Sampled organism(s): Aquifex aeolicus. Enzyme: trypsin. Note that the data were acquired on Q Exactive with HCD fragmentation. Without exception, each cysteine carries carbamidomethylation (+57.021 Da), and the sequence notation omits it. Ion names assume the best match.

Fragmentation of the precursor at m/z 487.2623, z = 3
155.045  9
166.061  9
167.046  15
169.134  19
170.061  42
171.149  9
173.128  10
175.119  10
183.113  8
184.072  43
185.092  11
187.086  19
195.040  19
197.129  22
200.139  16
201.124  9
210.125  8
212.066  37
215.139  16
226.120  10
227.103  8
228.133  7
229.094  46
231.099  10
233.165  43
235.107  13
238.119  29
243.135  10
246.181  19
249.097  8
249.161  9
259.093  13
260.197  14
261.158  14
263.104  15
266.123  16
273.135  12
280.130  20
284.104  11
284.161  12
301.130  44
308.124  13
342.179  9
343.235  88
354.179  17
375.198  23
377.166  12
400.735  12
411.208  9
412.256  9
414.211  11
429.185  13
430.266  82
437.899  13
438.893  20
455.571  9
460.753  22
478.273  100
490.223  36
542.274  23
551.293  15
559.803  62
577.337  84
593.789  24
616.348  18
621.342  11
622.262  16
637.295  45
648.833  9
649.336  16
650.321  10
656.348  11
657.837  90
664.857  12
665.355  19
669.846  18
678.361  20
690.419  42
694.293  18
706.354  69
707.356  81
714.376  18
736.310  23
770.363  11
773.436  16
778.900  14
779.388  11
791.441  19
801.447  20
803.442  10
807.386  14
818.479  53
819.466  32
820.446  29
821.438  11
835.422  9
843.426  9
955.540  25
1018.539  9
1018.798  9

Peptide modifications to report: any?
No, nothing to report.

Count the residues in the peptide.
Number of residues: 12.

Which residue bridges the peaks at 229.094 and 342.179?
The step is 113.085; leucine or isoleucine (L/I) has residue mass 113.084 and matches it.

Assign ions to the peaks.
246.18: y2 +VK
343.24: y3 +P
430.27: y4 +S
577.34: y5 +F
690.42: y6 +I
818.48: y7 +Q
955.54: y8 +H
478.27: y8 2+
559.80: y9 2+ +Y
616.35: y10 2+ +L
229.09: b2 +NN
342.18: b3 +L
770.36: b6 +YHQ
412.26: y4-H2O
801.45: y7-NH3
400.74: y7-H2O 2+
551.29: y9-NH3 2+
664.86: y11-NH3 2+
212.07: b2-NH3
284.16: internal-SPV
542.27: internal-LYHQ
665.36: y11-NH3 2+ isotope

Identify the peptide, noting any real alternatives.
NNLYHQIFSPVK (confidence 99%)
Probable co-eluting peptide: TRLDYGIFDGGNK, charge 3, m/z 485.91; its peaks: y2 261.16, y4 375.20, y6 637.30, b5 649.34, b6 706.35